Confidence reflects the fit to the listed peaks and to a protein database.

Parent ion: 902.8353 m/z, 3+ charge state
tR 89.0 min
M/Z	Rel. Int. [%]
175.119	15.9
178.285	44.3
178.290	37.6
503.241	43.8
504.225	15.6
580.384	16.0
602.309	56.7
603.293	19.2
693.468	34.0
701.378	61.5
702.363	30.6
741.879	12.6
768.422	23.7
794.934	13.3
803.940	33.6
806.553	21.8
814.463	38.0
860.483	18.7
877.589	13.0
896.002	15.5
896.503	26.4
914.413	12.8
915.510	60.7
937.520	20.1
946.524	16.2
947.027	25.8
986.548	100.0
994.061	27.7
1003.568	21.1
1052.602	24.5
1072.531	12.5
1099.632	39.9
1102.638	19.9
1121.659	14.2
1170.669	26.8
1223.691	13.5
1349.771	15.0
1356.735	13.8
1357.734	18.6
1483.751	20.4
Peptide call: AGKPLLIIAEDVEGEALATLVVN(-nh3)TMR
Assignment confidence: medium, 70%
Could also be: other - very low, 30%
Ion assignments: b7 = 693.468; b16 2+ = 803.940; y6 = 702.363; b20-H2O 2+ = 994.061; b18 2+ 13C = 896.503; b19 2+ 13C = 947.027; b21 2+ = 1052.602; b15 2+ = 768.422; b8 = 806.553; b19-H2O 2+ = 937.520; y5 = 603.293; b17 2+ = 860.483; b19 2+ = 946.524; b6 = 580.384; y1 = 175.119; y4 = 504.225; b18 2+ = 896.002; b13 = 1349.771; b11 = 1121.659; b16-H2O 2+ = 794.934; b9 = 877.589

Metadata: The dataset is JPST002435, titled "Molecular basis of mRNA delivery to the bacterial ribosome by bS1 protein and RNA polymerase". Sample species: Escherichia coli. Conditions of this sample: fraction: peptide SEC fraction 6. The protein sample was treated with trypsin for digestion. How were the spectra acquired? On Orbitrap Fusion Lumos, using HCD.